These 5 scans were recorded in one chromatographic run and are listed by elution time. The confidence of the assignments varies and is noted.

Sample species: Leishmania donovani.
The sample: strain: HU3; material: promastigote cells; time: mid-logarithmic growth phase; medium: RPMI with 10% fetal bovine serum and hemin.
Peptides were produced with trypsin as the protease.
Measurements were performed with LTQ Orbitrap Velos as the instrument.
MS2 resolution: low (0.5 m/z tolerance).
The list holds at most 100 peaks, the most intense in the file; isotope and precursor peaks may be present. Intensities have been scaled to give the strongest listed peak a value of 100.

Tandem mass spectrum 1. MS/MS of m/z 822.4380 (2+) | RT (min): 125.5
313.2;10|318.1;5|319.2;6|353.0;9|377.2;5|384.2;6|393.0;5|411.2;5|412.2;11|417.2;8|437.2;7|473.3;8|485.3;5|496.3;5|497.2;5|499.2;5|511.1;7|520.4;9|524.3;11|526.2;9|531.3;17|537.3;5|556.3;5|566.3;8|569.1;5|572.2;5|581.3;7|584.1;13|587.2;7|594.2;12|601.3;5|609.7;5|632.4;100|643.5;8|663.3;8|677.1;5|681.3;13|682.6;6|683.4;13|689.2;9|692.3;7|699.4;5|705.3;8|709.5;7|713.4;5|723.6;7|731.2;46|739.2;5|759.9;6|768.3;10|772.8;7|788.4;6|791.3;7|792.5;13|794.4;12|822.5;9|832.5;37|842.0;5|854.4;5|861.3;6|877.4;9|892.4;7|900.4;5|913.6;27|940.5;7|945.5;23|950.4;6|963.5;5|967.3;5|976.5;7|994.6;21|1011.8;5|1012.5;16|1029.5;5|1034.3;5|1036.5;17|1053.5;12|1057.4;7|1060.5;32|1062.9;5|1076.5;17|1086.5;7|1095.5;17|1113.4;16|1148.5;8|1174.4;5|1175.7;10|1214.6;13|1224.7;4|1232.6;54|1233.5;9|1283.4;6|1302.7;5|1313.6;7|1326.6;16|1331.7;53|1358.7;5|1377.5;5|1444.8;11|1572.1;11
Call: AQIVGDDLTVTNVE[Methyl]R (probable)
Interpreted peaks: 318.1 [y2], 417.2 [y3], 531.3 [y4], 632.4 [y5], 731.2 [y6], 832.5 [y7], 945.5 [y8], 473.3 [y8^2+], 1060.5 [y9], 1175.7 [y10], 1232.6 [y11], 1331.7 [y12], 1444.8 [y13], 313.2 [b3], 412.2 [b4], 584.1 [b6], 699.4 [b7], 913.6 [b9], 1012.5 [b10], 1113.4 [b11], 1326.6 [b13], 713.4 [y6-H2O], 1214.6 [y11-H2O], 1313.6 [y12-H2O], 566.3 [b6-H2O], 681.3 [b7-H2O], 794.4 [b8-H2O], 994.6 [b10-H2O], 1095.5 [b11-H2O], 384.2 [a4], 556.3 [a6], 1233.5 [y11 isotope]

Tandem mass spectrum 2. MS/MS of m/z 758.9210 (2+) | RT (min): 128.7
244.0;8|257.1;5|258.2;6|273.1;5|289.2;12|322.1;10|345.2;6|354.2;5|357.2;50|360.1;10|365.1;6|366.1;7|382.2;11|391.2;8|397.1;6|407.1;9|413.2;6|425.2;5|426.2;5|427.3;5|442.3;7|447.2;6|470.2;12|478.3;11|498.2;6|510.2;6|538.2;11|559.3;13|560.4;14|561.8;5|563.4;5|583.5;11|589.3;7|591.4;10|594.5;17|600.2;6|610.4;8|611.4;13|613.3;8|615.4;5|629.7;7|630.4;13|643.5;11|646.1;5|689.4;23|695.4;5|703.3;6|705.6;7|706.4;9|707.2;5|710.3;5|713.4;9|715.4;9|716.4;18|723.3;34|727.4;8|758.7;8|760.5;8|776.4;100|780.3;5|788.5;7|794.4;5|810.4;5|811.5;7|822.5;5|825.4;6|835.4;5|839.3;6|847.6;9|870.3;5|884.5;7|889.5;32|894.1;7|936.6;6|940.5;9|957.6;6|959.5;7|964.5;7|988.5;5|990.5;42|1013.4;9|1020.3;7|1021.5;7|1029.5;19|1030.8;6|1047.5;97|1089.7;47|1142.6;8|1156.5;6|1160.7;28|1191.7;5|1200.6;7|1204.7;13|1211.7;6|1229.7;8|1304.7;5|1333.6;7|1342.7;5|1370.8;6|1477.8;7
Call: IN[Deamidated]QIGTISESIAAAK (uncertain); alternatively INQ[Deamidated]IGTISESIAAAK (uncertain)
The site of the modification is ambiguous.
Interpreted peaks under the best match: 289.2 [y3], 360.1 [y4], 560.4 [y6], 689.4 [y7], 345.2 [y7^2+], 776.4 [y8], 889.5 [y9], 990.5 [y10], 1047.5 [y11], 1160.7 [y12], 357.2 [b3], 470.2 [b4], 957.6 [b9], 1370.8 [b14], 1029.5 [y11-H2O], 1142.6 [y12-H2O], 510.2 [b5-NH3], 610.4 [b6-H2O], 611.4 [b6-NH3], 723.3 [b7-H2O], 810.4 [b8-H2O], 940.5 [b9-NH3], 442.3 [a4], 600.2 [a6], 713.4 [a7], 1200.6 [a12]

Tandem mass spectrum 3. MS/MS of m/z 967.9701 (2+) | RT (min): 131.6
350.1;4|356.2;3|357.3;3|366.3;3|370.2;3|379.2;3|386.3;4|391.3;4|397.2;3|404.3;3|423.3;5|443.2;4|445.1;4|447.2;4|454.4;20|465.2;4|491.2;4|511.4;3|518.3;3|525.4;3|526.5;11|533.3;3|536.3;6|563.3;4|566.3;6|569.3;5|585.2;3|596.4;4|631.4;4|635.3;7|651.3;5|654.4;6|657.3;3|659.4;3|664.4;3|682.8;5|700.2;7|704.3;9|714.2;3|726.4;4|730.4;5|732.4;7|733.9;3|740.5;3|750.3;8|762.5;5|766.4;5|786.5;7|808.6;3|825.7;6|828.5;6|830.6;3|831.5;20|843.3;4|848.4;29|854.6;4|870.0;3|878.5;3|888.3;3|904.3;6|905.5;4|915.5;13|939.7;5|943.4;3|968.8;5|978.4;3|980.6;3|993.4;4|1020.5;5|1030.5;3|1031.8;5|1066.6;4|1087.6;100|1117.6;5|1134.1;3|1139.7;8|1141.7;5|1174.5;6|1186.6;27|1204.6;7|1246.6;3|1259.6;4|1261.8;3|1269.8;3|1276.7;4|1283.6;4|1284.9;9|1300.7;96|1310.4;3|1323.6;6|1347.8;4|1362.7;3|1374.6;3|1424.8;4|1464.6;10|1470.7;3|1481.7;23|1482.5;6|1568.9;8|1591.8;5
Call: YGQ[Deamidated]DAVNVGDEGGFAPPIK (probable)
Interpreted peaks: 357.3 [y3], 454.4 [y4], 525.4 [y5], 786.5 [y8], 915.5 [y9], 1030.5 [y10], 1087.6 [y11], 1186.6 [y12], 1300.7 [y13], 350.1 [b3], 465.2 [b4], 536.3 [b5], 635.3 [b6], 848.4 [b8], 905.5 [b9], 1020.5 [b10], 1481.7 [b15], 654.4 [y6-H2O], 1568.9 [y16-NH3], 447.2 [b4-H2O], 518.3 [b5-H2O], 732.4 [b7-NH3], 831.5 [b8-NH3], 888.3 [b9-NH3], 1246.6 [b13-NH3], 1464.6 [b15-NH3], 1482.5 [b15 isotope]

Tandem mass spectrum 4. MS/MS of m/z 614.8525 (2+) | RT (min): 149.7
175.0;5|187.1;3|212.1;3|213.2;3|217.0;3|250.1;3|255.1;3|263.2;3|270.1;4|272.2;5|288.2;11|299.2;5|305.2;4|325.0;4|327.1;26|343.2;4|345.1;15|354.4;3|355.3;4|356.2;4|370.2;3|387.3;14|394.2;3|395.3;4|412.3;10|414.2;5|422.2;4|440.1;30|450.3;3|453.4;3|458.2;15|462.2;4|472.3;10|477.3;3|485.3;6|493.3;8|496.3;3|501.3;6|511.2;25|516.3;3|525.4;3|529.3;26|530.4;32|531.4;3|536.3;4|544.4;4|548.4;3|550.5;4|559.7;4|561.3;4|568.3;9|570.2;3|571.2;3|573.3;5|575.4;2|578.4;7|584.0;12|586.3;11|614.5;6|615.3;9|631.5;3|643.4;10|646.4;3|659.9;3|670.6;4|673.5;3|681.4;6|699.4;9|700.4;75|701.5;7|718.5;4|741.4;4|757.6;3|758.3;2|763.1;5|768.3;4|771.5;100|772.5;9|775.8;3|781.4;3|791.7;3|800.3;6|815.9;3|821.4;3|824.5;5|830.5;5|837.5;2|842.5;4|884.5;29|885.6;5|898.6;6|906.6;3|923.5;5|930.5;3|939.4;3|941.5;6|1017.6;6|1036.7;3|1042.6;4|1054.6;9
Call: DAGTIAGLE[Methyl]VLR (probable)
Interpreted peaks: 175.0 [y1], 288.2 [y2], 387.3 [y3], 530.4 [y4], 643.4 [y5], 700.4 [y6], 771.5 [y7], 884.5 [y8], 1042.6 [y10], 187.1 [b2], 345.1 [b4], 458.2 [b5], 529.3 [b6], 586.3 [b7], 699.4 [b8], 842.5 [b9], 941.5 [b10], 1054.6 [b11], 370.2 [y3-NH3], 327.1 [b4-H2O], 440.1 [b5-H2O], 511.2 [b6-H2O], 568.3 [b7-H2O], 681.4 [b8-H2O], 824.5 [b9-H2O], 923.5 [b10-H2O], 531.4 [y4 isotope], 701.5 [y6 isotope], 772.5 [y7 isotope], 885.6 [y8 isotope]

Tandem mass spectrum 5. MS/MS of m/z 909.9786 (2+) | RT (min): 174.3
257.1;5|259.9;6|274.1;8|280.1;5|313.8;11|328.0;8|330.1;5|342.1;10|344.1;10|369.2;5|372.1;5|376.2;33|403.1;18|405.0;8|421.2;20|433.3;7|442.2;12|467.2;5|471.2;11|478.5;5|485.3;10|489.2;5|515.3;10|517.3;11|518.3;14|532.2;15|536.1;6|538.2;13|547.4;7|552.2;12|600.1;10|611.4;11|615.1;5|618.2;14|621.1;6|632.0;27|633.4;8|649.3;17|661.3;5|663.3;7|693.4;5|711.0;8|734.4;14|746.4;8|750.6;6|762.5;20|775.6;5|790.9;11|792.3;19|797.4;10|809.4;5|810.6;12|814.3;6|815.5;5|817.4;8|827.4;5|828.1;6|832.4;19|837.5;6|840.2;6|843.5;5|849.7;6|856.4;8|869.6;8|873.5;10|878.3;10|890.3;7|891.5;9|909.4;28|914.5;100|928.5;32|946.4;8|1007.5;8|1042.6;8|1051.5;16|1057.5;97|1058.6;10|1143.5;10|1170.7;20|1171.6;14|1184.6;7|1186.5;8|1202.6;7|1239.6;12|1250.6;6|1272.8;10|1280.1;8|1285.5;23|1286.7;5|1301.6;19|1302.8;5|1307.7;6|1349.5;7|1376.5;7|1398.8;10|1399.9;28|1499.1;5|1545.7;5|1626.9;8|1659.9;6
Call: C[Carbamidomethyl]IFLDLE[Methyl]PTVVDEVR (favoured)
Interpreted peaks: 518.3 [y4], 817.4 [y7], 914.5 [y8], 1057.5 [y9], 1170.7 [y10], 1285.5 [y11], 1398.8 [y12], 421.2 [b3], 649.3 [b5], 762.5 [b6], 1202.6 [b10], 1301.6 [b11], 1184.6 [b10-H2O], 1626.9 [b14-H2O], 621.1 [a5], 734.4 [a6], 274.1 [b2 or y2], 403.1 [y3 or b3-H2O], 1058.6 [y9 isotope], 1171.6 [y10 isotope], 1286.7 [y11 isotope]